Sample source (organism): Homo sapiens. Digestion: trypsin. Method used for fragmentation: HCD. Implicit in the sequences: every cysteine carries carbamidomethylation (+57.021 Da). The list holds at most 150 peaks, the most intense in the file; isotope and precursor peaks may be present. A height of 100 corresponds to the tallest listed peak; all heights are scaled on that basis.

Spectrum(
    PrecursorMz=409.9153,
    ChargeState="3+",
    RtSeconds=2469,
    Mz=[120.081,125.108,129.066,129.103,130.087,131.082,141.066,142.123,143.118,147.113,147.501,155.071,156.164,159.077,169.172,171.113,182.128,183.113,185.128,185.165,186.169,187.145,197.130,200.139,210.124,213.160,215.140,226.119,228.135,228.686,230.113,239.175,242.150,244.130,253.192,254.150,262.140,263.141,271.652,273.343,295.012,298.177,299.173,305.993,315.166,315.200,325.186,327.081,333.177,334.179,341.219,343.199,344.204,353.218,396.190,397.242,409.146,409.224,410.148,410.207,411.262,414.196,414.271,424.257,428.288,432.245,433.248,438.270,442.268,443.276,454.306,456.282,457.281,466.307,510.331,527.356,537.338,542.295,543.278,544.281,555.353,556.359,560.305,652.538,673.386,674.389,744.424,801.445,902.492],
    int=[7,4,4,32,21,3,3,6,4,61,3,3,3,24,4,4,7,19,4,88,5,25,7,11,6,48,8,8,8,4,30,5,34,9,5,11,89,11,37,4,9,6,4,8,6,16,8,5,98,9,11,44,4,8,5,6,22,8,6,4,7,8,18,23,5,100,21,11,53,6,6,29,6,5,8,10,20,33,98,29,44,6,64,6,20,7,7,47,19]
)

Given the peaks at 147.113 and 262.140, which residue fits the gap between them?
The separation is 115.027, consistent with aspartate (D) at residue mass 115.027.

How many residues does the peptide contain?
Its length is 12 residues.

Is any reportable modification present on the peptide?
No, nothing to report.

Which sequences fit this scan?
LVLTGAIQVADK (prob. 99%)

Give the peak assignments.
129.066 = GA internal; 129.103 = y1-H2O; 130.087 = y1-NH3; 131.082 = TG-CO internal; 141.066 = TG-H2O internal; 143.118 = VA-CO internal; 147.113 = y1; 159.077 = TG internal; 171.113 = VA internal; 185.128 = AI internal; 185.165 = a2; 186.169 = a2 iso1; 187.145 = LT-CO internal; 197.130 = LT-H2O internal; 200.139 = QV-CO internal; 213.160 = b2; 215.140 = LT internal; 228.135 = QV internal; 230.113 = TGA internal; 242.150 = IQ internal; 244.130 = y2-H2O; 262.140 = y2; 263.141 = y2 iso1; 271.652 = y5-H2O^2+; 299.173 = QVA internal; 315.166 = y3-H2O; 333.177 = y3; 334.179 = y3 iso1; 341.219 = IQV internal; 343.199 = LTGA internal; 344.204 = LTGA internal iso1; 414.196 = QVAD internal; 432.245 = y4; 433.248 = y4 iso1; 466.307 = b5-H2O; 527.356 = a6; 537.338 = b6-H2O; 542.295 = y5-H2O; 543.278 = y5-NH3; 544.281 = y5-NH3 iso1; 555.353 = b6; 556.359 = b6 iso1; 560.305 = y5; 673.386 = y6; 674.389 = y6 iso1; 744.424 = y7; 801.445 = y8; 902.492 = y9

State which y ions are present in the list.
y1, y2, y3, y4, y5, y6, y7, y8 and y9.

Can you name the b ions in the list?
b2 and b6.

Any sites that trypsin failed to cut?
Zero missed sites.